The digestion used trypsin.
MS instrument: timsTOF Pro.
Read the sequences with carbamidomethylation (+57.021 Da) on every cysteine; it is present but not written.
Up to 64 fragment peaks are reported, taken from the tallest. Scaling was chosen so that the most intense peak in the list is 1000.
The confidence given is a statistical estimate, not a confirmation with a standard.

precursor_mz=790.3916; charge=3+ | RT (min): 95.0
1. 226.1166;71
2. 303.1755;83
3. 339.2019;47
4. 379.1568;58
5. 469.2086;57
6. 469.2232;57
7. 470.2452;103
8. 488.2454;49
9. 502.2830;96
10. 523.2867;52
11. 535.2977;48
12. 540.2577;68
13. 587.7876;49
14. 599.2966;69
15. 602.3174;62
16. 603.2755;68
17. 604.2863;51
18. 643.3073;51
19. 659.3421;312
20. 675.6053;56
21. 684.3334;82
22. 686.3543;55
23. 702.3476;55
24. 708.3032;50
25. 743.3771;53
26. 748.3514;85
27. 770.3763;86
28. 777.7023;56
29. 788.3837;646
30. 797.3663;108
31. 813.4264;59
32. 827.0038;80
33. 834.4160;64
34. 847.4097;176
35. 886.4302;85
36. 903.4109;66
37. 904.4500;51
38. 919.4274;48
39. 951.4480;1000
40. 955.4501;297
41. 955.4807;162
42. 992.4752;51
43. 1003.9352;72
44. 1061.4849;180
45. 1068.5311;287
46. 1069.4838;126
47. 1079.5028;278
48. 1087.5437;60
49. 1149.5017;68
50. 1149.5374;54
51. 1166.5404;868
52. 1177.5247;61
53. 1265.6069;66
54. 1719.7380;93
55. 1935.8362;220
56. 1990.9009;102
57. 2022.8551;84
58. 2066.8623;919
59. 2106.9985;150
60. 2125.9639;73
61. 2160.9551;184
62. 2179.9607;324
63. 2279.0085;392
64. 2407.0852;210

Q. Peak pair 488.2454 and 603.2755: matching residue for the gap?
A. It works out to 115.0301, which fits aspartate (D) (residue mass 115.0269).

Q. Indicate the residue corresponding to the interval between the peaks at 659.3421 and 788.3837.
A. The peaks are 129.0416 apart, matching glutamate (E) with residue mass 129.0426.

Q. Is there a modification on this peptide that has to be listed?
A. None.

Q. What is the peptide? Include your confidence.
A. AATIMDVTTSLVSQYEDQLQR, 99%

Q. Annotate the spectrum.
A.
226.1166: b3-H2O
303.1755: y2
339.2019: b4-H2O
379.1568: SQY internal
470.2452: b5-H2O
488.2454: b5
540.2577: y8²⁺
603.2755: b6
659.3421: y5
684.3334: b7-H2O
702.3476: b7
770.3763: y6-H2O
788.3837: y6
834.4160: y14²⁺
886.4302: b9-H2O
904.4500: b9
951.4480: y7
1061.4849: y8-H2O
1079.5028: y8
1149.5017: y9-NH3
1166.5404: y9
1265.6069: y10

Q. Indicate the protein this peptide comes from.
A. Anaphylatoxin-like domain-containing protein (A0A8C9ZQH0, Sander lucioperca), residues 602 to 622; number of other genes with the same peptide: 4.

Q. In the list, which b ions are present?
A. b5, b6, b7 and b9.